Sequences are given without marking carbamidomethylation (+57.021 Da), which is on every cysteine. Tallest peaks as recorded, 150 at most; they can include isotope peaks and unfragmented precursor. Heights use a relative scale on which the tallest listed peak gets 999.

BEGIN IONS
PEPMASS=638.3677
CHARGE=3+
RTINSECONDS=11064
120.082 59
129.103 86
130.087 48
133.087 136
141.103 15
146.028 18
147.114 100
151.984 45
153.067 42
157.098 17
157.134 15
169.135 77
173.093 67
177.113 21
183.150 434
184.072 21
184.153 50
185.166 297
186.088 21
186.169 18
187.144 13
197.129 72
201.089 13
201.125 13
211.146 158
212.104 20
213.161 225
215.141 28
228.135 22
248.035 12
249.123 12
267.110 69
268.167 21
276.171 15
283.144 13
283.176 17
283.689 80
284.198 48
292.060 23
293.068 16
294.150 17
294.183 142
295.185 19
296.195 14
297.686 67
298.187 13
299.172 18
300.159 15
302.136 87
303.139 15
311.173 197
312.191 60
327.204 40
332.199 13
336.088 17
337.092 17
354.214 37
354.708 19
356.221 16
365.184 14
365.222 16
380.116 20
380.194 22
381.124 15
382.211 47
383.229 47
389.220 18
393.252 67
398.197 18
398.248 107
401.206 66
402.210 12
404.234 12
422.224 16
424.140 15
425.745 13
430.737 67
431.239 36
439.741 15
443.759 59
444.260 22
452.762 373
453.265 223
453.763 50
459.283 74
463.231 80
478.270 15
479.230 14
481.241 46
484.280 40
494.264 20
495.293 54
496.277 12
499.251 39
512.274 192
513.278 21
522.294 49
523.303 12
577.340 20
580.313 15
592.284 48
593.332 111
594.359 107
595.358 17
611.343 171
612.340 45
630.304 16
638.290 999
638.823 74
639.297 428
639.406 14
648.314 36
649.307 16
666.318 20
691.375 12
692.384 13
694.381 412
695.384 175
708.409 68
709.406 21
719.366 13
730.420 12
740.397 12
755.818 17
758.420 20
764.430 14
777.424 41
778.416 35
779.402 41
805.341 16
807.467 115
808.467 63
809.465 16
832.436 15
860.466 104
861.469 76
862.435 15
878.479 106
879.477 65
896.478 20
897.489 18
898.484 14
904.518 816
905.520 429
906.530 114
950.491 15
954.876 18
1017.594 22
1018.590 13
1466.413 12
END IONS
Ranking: {"VIANPVNSTIPITAEVFK": 0.99}
PTMs: none
Mass error: +7.5 ppm
Taxon: Homo sapiens
Measured neutral mass: 1912.081 Da
Residues whose order the peaks leave open: V1-I2, S8-T9
Matched peaks: [(120.082, "imm(F)"), (129.103, "y1-H2O"), (130.087, "y1-NH3"), (147.114, "y1"), (173.093, "int TA"), (183.150, "int IP-CO"), (184.153, "int IP-CO 13C"), (185.166, "a2"), (186.088, "int AN"), (186.169, "a2 13C"), (187.144, "int TI-CO"), (197.129, "y3^2+"), (201.089, "int AE"), (211.146, "int IP"), (212.104, "int NP"), (213.161, "b2"), (215.141, "int TI"), (276.171, "y2-H2O"), (283.144, "int ANP"), (284.198, "b3"), (294.183, "y2"), (295.185, "y2 13C"), (299.172, "int IAN"), (300.159, "int AEV"), (302.136, "int TAE"), (303.139, "int TAE 13C"), (311.173, "int NPV"), (312.191, "int TIP"), (382.211, "int ANPV"), (383.229, "int PITA"), (393.252, "y3"), (401.206, "int TAEV"), (402.210, "int TAEV 13C"), (404.234, "y7^2+"), (443.759, "y8-H2O^2+"), (444.260, "y8-H2O^2+ 13C"), (452.762, "y8^2+"), (453.265, "y8^2+ 13C"), (453.763, "y8^2+ 13C2"), (478.270, "b5-NH3"), (495.293, "b5"), (499.251, "int PVNST"), (512.274, "int PITAE"), (513.278, "int PITAE 13C"), (522.294, "y4"), (523.303, "y4 13C"), (577.340, "b6-NH3"), (593.332, "y5"), (594.359, "b6"), (595.358, "b6 13C"), (611.343, "int PITAEV"), (612.340, "int PVNSTI"), (691.375, "b7-NH3"), (694.381, "y6"), (695.384, "y6 13C"), (708.409, "b7"), (758.420, "y14^2+"), (777.424, "b8-H2O"), (778.416, "b8-NH3"), (807.467, "y7"), (808.467, "y7 13C"), (809.465, "y7 13C2"), (878.479, "b9-H2O"), (879.477, "b9-H2O 13C"), (904.518, "y8"), (905.520, "y8 13C"), (906.530, "y8 13C2"), (1017.594, "y9"), (1018.590, "y9 13C")]

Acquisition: Species sampled: Homo sapiens. Sample details: method: Q Exactive, LC-MS/MS. MS2 fragmentation method: HCD.